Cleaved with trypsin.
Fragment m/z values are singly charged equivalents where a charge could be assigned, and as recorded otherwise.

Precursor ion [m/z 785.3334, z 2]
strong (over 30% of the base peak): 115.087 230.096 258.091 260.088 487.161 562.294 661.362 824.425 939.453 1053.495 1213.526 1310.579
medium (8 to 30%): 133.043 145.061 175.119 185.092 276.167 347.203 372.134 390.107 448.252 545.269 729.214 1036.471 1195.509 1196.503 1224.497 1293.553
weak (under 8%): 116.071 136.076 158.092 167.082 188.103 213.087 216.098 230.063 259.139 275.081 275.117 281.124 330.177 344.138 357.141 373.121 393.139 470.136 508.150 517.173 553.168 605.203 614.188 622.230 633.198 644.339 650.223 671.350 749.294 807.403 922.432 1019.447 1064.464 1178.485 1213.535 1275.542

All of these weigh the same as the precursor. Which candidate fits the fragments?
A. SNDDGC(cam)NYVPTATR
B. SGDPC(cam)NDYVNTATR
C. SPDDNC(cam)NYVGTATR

SGDPC(cam)NDYVNTATR, listed as B.

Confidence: 0.99
Ion assignments: 175.12 = y(1), 276.17 = y(2), 347.20 = y(3), 448.25 = y(4), 562.29 = y(5), 661.36 = y(6), 824.43 = y(7), 939.45 = y(8), 1053.50 = y(9), 1213.53 = y(10), 1310.58 = y(11), 145.06 = b(2), 260.09 = b(3), 357.14 = b(4), 517.17 = b(5), 158.09 = y(1)-NH3, 259.14 = y(2)-NH3, 330.18 = y(3)-NH3, 545.27 = y(5)-NH3, 644.34 = y(6)-NH3, 807.40 = y(7)-NH3, 922.43 = y(8)-NH3, 1036.47 = y(9)-NH3, 1195.51 = y(10)-H2O, 1196.50 = y(10)-NH3, 1293.55 = y(11)-NH3, 614.19 = b(6)-NH3, 729.21 = b(7)-NH3, 185.09 = internal-DP-CO, 188.10 = internal-NT-CO, 213.09 = internal-DP, 216.10 = internal-NT, 230.10 = internal-PC(cam)-CO, 258.09 = internal-PC(cam), 275.08 = internal-C(cam)N, 372.13 = internal-PC(cam)N, 390.11 = internal-C(cam)ND, 393.14 = internal-NDY, 487.16 = internal-DPC(cam)N, 553.17 = internal-C(cam)NDY, 650.22 = internal-PC(cam)NDY, 749.29 = internal-PC(cam)NDYV, 133.04 = immonium C(cam), 136.08 = immonium Y